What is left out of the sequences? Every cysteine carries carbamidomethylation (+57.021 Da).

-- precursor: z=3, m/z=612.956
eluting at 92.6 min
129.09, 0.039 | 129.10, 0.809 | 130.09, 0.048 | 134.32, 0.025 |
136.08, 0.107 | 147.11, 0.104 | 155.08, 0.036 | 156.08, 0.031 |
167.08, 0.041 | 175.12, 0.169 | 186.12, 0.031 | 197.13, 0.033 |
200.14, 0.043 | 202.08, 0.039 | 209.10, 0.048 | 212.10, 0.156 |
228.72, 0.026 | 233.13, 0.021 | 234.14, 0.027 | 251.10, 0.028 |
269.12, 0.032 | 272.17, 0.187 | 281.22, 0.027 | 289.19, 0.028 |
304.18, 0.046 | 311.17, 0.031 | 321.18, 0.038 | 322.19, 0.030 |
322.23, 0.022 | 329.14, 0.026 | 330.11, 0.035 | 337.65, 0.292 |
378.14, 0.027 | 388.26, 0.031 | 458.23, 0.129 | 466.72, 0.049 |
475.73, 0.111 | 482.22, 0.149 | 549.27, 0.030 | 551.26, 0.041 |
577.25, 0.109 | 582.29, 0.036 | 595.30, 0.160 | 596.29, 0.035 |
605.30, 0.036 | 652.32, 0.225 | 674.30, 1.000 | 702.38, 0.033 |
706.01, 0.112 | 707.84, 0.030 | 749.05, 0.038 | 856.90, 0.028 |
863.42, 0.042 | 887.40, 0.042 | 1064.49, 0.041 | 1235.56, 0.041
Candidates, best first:
#1 HALCLGPNSNVPNCQR | 99%
Mods: only the fixed ones | Molecular formula: C74H121N27O24S2 | Calculated mass: 1835.8519 Da | Explained intensity: 55% | Protein: Alkaline phosphatase (TRIADDRAFT_54135, B3RR75) | Location: 483-498 | Precursor neutral mass: 1835.846 Da
Peak assignments:
155.08,int(GP)
175.12,y1
197.13,int(VP)
202.08,int(NS)
209.10,b2
212.10,int(PN)
269.12,int(GPN)
304.18,b3-H2O
311.17,int(NVP)
322.19,b3
329.14,y5-NH3^2
337.65,y5^2
466.72,b9-H2O^2
475.73,b9^2
482.22,b4
577.25,y4
582.29,b11^2
595.30,b5
652.32,b6
674.30,y5
863.42,b8
887.40,y7
1064.49,b10

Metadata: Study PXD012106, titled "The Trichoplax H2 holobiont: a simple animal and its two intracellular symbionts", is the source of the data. The sample originates from Trichoplax sp. H2. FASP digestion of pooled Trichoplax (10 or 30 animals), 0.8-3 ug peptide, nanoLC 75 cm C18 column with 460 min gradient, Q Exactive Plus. The sample: material: whole animals. The sample was digested using trypsin. The data were collected using HCD fragmentation.